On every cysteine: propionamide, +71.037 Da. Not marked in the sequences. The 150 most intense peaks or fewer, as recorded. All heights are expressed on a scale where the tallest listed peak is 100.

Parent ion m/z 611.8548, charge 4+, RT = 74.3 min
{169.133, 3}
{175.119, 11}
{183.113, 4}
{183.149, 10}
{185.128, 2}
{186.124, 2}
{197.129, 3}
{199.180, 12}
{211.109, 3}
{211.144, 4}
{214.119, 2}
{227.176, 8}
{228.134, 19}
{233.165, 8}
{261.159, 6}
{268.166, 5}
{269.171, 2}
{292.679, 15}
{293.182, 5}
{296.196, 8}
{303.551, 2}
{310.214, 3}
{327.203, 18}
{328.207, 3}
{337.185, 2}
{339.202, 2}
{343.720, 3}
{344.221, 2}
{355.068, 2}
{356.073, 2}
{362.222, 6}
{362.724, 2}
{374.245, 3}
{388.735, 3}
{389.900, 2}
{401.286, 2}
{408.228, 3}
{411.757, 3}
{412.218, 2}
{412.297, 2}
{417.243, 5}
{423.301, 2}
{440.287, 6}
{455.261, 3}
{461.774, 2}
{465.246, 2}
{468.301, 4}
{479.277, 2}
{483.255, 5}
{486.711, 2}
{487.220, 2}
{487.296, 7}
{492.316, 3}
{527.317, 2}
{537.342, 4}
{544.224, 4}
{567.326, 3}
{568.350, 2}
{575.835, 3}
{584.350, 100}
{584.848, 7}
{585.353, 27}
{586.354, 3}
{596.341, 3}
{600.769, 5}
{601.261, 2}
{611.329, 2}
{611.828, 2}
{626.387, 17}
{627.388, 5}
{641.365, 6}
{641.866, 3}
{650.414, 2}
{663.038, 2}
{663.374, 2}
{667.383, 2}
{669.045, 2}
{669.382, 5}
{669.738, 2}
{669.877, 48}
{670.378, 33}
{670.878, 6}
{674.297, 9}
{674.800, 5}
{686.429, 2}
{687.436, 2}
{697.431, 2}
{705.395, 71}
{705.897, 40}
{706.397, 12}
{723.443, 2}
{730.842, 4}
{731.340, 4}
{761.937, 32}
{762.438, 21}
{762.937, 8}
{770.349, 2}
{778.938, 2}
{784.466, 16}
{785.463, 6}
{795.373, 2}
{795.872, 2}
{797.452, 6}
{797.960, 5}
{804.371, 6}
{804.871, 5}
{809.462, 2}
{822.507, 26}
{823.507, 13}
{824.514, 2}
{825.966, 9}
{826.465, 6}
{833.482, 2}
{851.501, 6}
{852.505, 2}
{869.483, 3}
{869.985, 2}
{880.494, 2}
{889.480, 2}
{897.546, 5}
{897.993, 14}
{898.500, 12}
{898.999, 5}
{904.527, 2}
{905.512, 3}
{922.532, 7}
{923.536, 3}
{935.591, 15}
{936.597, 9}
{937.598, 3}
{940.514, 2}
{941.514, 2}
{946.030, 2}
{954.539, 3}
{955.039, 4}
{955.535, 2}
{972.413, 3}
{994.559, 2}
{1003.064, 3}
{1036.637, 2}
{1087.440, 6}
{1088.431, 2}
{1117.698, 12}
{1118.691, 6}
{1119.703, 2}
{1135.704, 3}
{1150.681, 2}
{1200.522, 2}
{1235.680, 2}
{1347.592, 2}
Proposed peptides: {"INVLPLGSGAIAGNPLGVDRELLR": "almost certain"}
PTMs: none | Molecular formula: C108H186N32O32 | Precursor error: -0.4 ppm | Bonds covered: 17 of 23 | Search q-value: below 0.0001 | From protein: Argininosuccinate lyase (ASL, Q3SZJ0) | Order not fixed by the main ion series: I1-N2, P15-L16, G17-D19, R20-E21
Peak assignments: 175.119 y1, 401.286 y3, 686.429 y5, 343.720 y5^2, 479.277 y8^2, 584.350 y10^2, 389.900 y10^3, 641.365 y11^2, 669.877 y12^2, 705.395 y13^2, 761.937 y14^2, 797.452 y15^2, 825.966 y16^2, 869.483 y17^2, 897.993 y18^2, 954.539 y19^2, 1003.064 y20^2, 669.045 y20^3, 228.134 b2, 327.203 b3, 440.287 b4, 537.342 b5, 851.501 b9, 922.532 b10, 940.514 y8-NH3, 575.835 y10-NH3^2, 889.480 y18-NH3^2, 946.030 y19-NH3^2, 994.559 y20-NH3^2, 211.109 b2-NH3, 833.482 b9-H2O, 904.527 b10-H2O, 905.512 b10-NH3, 823.507 a9, 183.149 internal LP-CO, 185.128 internal AI, 186.124 internal NV-CO, 199.180 internal LL-CO, 211.144 internal LP, 214.119 internal NV, 227.176 internal LL, 268.166 internal PLG, 310.214 internal VLP, 412.218 internal PLGSG, 483.255 internal PLGSGA, 269.171 internal PLG 13C, 328.207 b3 13C, 344.221 y5^2 13C, 584.848 y10^2 13C, 641.866 y11^2 13C, 669.382 y20^3 13C, 670.378 y12^2 13C, 670.878 y12^2 13C2, 687.436 y5 13C, 705.897 y13^2 13C, 706.397 y13^2 13C2, 762.438 y14^2 13C, 762.937 y14^2 13C2, 797.960 y15^2 13C, 824.514 a9 13C, 826.465 y16^2 13C, 852.505 b9 13C, 869.985 y17^2 13C, 898.500 y18^2 13C, 898.999 y18^2 13C2, 923.536 b10 13C, 941.514 y8-NH3 13C, 955.039 y19^2 13C, 955.535 y19^2 13C2
Likely co-fragmented peptide: KVVEAVPVLLSIPGLAAR, 3+, precursor 611.38. Ions: 487.296 y5, 527.317 b5, 626.387 b6, 697.431 y7, 723.443 b7, 784.466 y8, 822.507 b8, 897.546 y9, 935.591 b9, 1135.704 b11

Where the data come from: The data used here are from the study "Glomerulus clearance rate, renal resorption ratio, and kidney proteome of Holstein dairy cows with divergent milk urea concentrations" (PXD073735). The sample under study is from Bos taurus. Recorded for this sample: strain: German Holstein; material: kidney cortex and medulla; medium: total mixed ration, 15% crude protein. The proteins had been digested by trypsin. The instrument was Q Exactive HF.